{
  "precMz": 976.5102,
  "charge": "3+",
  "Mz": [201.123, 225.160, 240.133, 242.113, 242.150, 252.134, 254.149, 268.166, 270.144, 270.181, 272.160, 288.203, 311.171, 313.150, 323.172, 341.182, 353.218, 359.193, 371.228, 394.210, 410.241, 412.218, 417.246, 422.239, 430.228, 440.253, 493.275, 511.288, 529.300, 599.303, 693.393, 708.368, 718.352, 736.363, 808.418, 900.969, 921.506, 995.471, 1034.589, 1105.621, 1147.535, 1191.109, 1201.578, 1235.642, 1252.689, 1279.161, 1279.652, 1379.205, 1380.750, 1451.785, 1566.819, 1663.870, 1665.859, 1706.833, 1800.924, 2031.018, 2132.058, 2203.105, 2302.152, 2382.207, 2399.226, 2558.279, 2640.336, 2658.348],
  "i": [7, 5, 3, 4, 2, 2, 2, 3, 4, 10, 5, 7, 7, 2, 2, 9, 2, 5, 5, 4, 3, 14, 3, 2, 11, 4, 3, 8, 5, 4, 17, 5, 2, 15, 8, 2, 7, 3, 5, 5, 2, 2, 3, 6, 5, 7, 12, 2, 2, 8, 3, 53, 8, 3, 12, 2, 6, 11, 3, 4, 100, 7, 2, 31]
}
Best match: VAVTSAPVATTEHPDAQFALLDYIELR (prob. 99%)
Mass error: +0.4 ppm; Intensity explained: 75%; Bond coverage: 22 of 26; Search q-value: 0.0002; Protein's organism: Nitrososphaera viennensis
Identified fragments: y21 at 2399.226, y14 at 1663.870, y24 at 2658.348, y5 at 693.393, y15 at 1800.924, y23^2 isotope at 1279.652, y19 at 2203.105, b3 at 270.181, b6-H2O at 511.288, y6 at 808.418, y12 at 1451.785, internal-VT at 201.123, y7 at 921.506, y2 at 288.203, y23^2 at 1279.161, y18 at 2132.058, y22^2 at 1235.642, internal-AVT at 272.160, y9 at 1105.621, internal-AVTS at 359.193, y10 at 1252.689, b6 at 529.300, b4 at 371.228, y8 at 1034.589, internal-PVATTE at 599.303, y21-NH3 at 2382.207, b5-H2O at 440.253, internal-APV at 268.166, y20 at 2302.152, y13 at 1566.819, y3 at 417.246, b4-H2O at 353.218, internal-AVT-H2O at 254.149, y15^2 at 900.969, y11 at 1380.750, y17 at 2031.018, b25 at 2640.336, y25^2 at 1379.205

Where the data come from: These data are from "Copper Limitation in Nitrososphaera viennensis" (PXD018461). Sample origin: Nitrososphaera viennensis EN76. Recorded for this sample: strain: EN76; material: cells; treatment: copper limitation (TETA chelator); time: 13 days; extract: TRIzol protein extract. The protease used was trypsin. Tandem mass spectra were obtained on Q Exactive Plus. Peaks come from MaxQuant's processed lists, in which most multiply charged fragments are given as 1+.